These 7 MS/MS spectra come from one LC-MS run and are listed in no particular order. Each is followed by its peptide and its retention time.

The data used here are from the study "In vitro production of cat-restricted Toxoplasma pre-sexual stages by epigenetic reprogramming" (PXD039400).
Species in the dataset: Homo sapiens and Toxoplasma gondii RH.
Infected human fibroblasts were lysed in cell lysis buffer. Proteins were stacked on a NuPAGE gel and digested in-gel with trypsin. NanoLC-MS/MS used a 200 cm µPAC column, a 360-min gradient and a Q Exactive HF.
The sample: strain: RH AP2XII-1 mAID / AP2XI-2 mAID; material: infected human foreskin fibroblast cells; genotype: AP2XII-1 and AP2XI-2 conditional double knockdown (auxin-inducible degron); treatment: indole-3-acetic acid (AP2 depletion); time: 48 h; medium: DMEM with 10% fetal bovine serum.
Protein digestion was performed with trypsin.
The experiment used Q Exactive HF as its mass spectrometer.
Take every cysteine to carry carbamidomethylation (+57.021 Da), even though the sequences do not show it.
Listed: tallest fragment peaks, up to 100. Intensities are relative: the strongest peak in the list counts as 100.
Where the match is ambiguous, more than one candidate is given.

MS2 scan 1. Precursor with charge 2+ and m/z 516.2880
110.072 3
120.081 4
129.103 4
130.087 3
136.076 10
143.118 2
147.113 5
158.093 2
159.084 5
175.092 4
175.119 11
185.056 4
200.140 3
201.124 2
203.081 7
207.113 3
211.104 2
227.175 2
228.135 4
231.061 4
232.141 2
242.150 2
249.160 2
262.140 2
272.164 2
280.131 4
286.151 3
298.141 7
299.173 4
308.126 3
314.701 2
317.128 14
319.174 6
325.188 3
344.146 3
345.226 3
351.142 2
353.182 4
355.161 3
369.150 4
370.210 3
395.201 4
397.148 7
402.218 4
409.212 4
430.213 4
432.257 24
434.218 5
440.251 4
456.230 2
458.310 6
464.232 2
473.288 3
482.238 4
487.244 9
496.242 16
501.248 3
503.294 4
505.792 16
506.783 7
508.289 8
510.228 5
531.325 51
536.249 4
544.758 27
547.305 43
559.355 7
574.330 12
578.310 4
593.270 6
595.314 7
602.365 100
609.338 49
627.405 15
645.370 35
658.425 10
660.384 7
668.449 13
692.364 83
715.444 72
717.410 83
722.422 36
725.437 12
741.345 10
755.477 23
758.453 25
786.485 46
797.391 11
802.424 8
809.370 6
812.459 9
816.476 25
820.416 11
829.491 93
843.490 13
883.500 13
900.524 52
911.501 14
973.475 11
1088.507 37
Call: MANLAVIGSR
Posterior probability: 99%
Peak annotations: y1-NH3 (158.093), a2 (175.092), y1 (175.119), internal ANL (299.173), b3 (317.128), y3 (319.174), internal ANLA (370.210), a4 (402.218), b4 (430.213), y4 (432.257), b5 (501.248), y5 (531.325), y6 (602.365), y7 (715.444), y8-NH3 (812.459), y8 (829.491), y9-NH3 (883.500), y9 (900.524)
Retention time: 73.5 min

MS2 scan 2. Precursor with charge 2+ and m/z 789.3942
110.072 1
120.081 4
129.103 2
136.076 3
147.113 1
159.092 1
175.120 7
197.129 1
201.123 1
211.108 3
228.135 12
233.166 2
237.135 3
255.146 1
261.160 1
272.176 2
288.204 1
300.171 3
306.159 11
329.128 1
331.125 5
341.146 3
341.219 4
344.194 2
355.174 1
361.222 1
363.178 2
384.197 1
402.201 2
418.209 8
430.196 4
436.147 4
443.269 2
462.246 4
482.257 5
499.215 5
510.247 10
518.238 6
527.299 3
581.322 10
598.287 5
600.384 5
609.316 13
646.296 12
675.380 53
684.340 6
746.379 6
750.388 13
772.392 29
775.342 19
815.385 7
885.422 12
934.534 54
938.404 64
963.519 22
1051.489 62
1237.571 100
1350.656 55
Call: VQIWLYEQPDMR
Posterior probability: 99%
Peak annotations: Y immonium (136.076), W immonium (159.092), y1 (175.120), b2-NH3 (211.108), b2 (228.135), internal IW-CO (272.176), internal IW (300.171), y2 (306.159), internal QPD (341.146), b3 (341.219), y4 (518.238), b4 (527.299), y5 (646.296), y6 (775.342), y7 (938.404), y8 (1051.489), y9 (1237.571), y10 (1350.656)
Retention time: 160.1 min

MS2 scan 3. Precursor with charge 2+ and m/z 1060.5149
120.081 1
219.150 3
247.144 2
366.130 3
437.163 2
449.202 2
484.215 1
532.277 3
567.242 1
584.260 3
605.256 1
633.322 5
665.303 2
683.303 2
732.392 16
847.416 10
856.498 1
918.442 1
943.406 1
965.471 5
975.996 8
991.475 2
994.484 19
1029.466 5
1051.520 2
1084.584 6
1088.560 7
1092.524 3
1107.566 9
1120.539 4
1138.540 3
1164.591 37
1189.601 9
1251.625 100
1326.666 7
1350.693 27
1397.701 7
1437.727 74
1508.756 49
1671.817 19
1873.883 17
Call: FVSDYASVSGLFDVTRDEL
Posterior probability: 99%
Peak annotations: F immonium (120.081), a2 (219.150), b2 (247.144), internal SDY (366.130), internal SDYA (437.163), b4 (449.202), y4 (532.277), y5 (633.322), b6-H2O (665.303), b6 (683.303), y6 (732.392), y7 (847.416), y8 (994.484), precursor-H2O++ (1051.520), y9 (1107.566), y10 (1164.591), y11 (1251.625), y12 (1350.693), y13 (1437.727), y14 (1508.756), y15 (1671.817), y17 (1873.883)
Retention time: 274.9 min

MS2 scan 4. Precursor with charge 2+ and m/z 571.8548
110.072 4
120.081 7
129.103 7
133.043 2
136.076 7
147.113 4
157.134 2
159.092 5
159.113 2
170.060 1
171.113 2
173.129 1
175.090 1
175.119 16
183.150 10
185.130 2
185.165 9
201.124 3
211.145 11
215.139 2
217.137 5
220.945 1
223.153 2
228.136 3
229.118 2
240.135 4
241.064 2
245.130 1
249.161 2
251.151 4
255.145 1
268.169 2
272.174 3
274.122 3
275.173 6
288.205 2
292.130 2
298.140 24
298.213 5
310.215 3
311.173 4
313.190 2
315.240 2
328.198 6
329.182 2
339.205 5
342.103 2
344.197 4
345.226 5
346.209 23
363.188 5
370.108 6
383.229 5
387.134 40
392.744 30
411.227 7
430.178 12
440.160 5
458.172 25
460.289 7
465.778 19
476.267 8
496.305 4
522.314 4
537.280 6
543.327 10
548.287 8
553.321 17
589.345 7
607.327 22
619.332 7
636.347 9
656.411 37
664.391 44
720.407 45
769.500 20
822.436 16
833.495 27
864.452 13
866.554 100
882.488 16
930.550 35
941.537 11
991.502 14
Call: VLPLIM[Oxidation]LTAR
Posterior probability: 99%
Peak annotations: y1 (175.119), a2 (185.165), b3 (310.215), y4 (460.289), y8++ (465.778), y9++ (522.314), y5-CH4SO (543.327), y5 (607.327), y6-CH4SO (656.411), y6 (720.407), y7-CH4SO (769.500), y7 (833.495), y8-CH4SO (866.554), y8 (930.550)
Retention time: 180.1 min

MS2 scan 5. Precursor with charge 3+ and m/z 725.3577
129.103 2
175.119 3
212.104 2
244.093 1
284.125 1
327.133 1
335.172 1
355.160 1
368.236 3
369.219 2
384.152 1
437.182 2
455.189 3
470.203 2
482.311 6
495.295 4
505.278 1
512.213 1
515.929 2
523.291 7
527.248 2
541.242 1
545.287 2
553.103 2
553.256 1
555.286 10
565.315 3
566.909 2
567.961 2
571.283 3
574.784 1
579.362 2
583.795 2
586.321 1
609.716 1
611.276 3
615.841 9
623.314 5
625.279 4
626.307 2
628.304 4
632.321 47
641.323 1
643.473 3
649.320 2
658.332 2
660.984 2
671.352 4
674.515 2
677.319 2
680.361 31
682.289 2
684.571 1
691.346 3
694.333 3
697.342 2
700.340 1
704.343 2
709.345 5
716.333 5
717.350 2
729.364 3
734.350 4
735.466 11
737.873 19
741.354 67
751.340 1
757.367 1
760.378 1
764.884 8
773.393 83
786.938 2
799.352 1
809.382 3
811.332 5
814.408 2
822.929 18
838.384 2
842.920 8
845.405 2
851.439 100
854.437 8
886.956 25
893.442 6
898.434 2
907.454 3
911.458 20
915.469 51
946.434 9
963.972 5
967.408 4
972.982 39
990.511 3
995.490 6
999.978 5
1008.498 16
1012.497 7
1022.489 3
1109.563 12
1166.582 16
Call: GTADGAGVADETHQEPRPPLR
Posterior probability: 99%
Peak annotations: y1 (175.119), b3-H2O (212.104), internal ADG (244.093), b4-H2O (327.133), internal QEP (355.160), y6++ (368.236), b5-H2O (384.152), b6-H2O (455.189), y4 (482.311), b7-H2O (512.213), y9++ (565.315), b8-H2O (611.276), y10++ (615.841), y11-H2O++ (671.352), y11++ (680.361), y12-NH3++ (729.364), y6 (735.466), y12++ (737.873), y13-NH3++ (764.884), y13++ (773.393), y14-NH3++ (814.408), y14++ (822.929), y15-NH3++ (842.920), y15++ (851.439), y16++ (886.956), y17++ (915.469), y18-H2O++ (963.972), y18++ (972.982), y19++ (1008.498)
Retention time: 50.9 min

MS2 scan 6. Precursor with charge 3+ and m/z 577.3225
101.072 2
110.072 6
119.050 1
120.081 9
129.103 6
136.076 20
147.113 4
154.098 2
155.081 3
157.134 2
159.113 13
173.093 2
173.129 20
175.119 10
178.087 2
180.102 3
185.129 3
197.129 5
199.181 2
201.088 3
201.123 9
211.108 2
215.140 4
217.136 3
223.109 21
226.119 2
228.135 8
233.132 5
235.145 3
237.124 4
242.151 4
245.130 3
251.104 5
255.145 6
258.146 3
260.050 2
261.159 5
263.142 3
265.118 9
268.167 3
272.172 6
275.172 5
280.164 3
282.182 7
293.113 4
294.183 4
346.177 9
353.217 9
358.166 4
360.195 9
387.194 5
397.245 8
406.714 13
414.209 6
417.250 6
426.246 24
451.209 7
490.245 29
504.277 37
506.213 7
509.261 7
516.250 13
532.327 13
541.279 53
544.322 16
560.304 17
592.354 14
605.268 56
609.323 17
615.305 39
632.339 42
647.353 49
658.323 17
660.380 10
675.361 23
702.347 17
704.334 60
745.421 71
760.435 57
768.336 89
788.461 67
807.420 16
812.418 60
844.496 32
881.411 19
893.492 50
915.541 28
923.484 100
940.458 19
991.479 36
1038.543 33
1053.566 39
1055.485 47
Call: SVAEFPALAVLQSGNVK
Posterior probability: 99%
Peak annotations: Q immonium (101.072), F immonium (120.081), y1-H2O (129.103), y1 (147.113), a2 (159.113), b3 (258.146), b4 (387.194), y4 (417.250), y5 (504.277), b5-H2O (516.250), y6-NH3 (615.305), y6 (632.339), b7 (702.347), y7 (745.421), y8 (844.496), y9 (915.541)
Retention time: 235.4 min

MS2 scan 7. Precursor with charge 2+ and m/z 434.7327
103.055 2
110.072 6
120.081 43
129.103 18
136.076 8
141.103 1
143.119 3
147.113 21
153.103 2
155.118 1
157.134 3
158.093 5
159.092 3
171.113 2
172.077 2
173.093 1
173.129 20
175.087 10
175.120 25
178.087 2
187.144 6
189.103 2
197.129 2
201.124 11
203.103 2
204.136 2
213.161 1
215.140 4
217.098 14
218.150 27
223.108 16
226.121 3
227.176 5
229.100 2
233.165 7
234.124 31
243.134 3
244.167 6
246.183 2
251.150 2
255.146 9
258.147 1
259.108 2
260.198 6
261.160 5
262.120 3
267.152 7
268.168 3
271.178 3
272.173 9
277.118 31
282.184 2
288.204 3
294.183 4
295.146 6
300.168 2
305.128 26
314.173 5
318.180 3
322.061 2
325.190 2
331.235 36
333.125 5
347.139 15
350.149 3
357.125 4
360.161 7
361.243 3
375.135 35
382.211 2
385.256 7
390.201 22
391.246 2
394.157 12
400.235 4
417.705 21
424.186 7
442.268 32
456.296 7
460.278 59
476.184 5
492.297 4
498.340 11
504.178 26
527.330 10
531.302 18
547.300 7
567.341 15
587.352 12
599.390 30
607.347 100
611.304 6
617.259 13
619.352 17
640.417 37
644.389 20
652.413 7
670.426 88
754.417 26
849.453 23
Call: NFFELAK
Posterior probability: 99%
Peak annotations: F immonium (120.081), y1-H2O (129.103), y1 (147.113), y2-NH3 (201.124), y2 (218.150), a2 (234.124), b2 (262.120), internal ELA (314.173), y3 (331.235), internal FEL (390.201), internal FFE (424.186), y4-H2O (442.268), y4 (460.278), y5 (607.347), y6 (754.417)
Retention time: 110.0 min